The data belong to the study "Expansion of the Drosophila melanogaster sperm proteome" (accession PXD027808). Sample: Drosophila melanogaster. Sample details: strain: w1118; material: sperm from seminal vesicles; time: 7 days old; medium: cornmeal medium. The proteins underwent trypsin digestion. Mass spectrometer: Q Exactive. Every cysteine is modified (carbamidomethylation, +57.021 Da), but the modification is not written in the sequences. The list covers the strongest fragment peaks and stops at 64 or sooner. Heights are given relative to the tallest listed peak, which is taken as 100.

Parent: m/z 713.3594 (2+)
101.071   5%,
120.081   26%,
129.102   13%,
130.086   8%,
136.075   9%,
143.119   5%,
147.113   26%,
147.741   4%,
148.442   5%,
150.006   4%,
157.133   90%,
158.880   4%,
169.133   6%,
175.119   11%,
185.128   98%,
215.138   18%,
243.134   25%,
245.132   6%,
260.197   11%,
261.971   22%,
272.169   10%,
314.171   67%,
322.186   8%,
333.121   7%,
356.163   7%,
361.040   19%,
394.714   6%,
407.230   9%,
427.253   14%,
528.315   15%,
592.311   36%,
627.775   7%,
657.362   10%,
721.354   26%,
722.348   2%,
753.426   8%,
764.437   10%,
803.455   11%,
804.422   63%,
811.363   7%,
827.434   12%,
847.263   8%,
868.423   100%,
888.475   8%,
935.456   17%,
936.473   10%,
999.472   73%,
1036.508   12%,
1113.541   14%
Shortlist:
- ALELMFEGQM[Oxidation]IK, firm
PTMs: oxidation on M10 | Precursor mass error: -0.1 ppm | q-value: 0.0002 | Residues the ladder does not order: A1-L2, G8-Q9
Fragment ions:
101.071 → Q immonium
120.081 → F immonium
129.102 → y1-H2O
130.086 → y1-NH3
147.113 → y1
157.133 → a2
185.128 → b2
215.138 → int LE-CO
243.134 → int LE
245.132 → int LM
260.197 → y2
314.171 → b3
333.121 → int GQM[Oxidation]
407.230 → y3
427.253 → b4
528.315 → y5-CH4SO
592.311 → y5
721.354 → y6
804.422 → y7-CH4SO
868.423 → y7
999.472 → y8